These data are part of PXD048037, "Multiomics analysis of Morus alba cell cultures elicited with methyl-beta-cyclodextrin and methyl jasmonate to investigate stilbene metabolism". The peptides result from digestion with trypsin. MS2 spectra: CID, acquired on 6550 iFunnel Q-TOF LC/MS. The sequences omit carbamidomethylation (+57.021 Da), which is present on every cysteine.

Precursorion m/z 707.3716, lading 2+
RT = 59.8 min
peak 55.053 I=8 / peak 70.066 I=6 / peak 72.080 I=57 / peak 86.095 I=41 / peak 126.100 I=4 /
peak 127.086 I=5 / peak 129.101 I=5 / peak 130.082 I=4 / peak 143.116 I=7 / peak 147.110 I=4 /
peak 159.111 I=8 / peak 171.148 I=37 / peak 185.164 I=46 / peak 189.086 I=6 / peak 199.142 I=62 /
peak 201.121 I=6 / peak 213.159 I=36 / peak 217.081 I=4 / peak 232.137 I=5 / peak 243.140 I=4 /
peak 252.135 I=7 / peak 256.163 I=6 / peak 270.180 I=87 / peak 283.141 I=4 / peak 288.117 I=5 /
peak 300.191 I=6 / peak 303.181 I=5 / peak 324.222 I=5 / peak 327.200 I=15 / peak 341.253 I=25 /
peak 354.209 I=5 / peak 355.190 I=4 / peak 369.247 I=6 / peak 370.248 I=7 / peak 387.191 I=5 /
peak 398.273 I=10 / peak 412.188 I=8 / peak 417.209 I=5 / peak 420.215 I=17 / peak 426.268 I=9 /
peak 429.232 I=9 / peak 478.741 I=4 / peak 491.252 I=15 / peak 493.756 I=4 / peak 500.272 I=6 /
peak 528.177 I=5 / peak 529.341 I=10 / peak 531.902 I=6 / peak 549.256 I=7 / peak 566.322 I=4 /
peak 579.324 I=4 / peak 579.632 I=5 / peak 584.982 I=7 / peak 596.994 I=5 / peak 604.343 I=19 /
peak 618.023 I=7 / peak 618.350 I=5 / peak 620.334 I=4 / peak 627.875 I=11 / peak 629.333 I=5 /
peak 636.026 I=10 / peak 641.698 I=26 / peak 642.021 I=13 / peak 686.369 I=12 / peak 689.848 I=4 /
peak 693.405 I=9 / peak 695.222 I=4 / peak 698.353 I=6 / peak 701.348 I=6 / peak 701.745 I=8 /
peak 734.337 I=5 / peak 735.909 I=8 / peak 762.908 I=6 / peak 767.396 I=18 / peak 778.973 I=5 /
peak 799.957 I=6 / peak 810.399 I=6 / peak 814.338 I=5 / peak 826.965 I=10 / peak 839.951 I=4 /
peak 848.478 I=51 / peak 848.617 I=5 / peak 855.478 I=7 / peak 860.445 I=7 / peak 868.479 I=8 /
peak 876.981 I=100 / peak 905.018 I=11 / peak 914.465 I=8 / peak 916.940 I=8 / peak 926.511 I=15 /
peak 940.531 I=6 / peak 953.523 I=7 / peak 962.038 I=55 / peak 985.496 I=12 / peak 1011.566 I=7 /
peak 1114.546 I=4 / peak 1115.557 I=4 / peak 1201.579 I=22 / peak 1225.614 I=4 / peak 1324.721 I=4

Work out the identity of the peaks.
y2 232.14 | y4 420.22 | y5 491.25 | y6 604.34 | y7 767.40 | y8 914.47 | y9 985.50 | y10 1114.55 | y11 1201.58 | b2 213.16 | b3 300.19 | b4 429.23 | b5 500.27 | b7 810.40 | y10-NH3^2 549.26 | b6-H2O 629.33 | a2 185.16 | precursor-H2O^2 698.35 | int(SEA) 288.12 | imm V 72.08 | imm L/I 86.10 | y10+i 1115.56

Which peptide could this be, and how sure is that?
IVSEAFYLATSGR
ID confidence: firm